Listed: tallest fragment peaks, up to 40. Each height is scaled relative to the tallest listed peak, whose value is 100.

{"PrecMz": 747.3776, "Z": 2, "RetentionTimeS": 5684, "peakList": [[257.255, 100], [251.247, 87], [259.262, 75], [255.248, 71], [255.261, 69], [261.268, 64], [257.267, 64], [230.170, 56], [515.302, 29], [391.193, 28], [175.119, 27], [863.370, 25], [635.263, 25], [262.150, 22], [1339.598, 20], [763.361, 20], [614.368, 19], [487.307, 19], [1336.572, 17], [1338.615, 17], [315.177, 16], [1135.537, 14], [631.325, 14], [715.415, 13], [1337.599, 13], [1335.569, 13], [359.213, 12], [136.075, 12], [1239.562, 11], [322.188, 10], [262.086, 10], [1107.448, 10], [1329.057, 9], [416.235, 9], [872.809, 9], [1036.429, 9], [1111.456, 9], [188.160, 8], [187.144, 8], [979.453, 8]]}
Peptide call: [TMT6plex]-EGVVTC[Carbamidomethyl]LDESR
Confidence: 99%
Calculated monoisotopic mass: 1492.7394 Da | Precursor error: +0.8 ppm | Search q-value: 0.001 | From protein: E1 ubiquitin-activating enzyme (MGAL_10B049942, A0A8B6GA17) | Residues: 219-229 | Species: Mytilus galloprovincialis | Neutral mass: 1492.741 Da
Fragment assignments: 175.119 is y(1), 230.170 is whole tag, 262.150 is y(2), 359.213 is b(1), 391.193 is y(3), 416.235 is b(2), 487.307 is a(3), 515.302 is b(3), 614.368 is b(4), 715.415 is b(5), 979.453 is y(8), 1135.537 is y(10)

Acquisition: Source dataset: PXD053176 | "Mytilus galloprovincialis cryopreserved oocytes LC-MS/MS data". The specimen is from Mytilus galloprovincialis. Sample conditions: material: oocytes; multiplexed conditions: seawater control, DMSO 1.5 M, ethylene glycol 1.5 M, each cryoprotectant with flash freezing or monitored slow freezing; fraction: 1. Digestion of the proteins employed trypsin. The instrument used was LTQ Orbitrap Elite.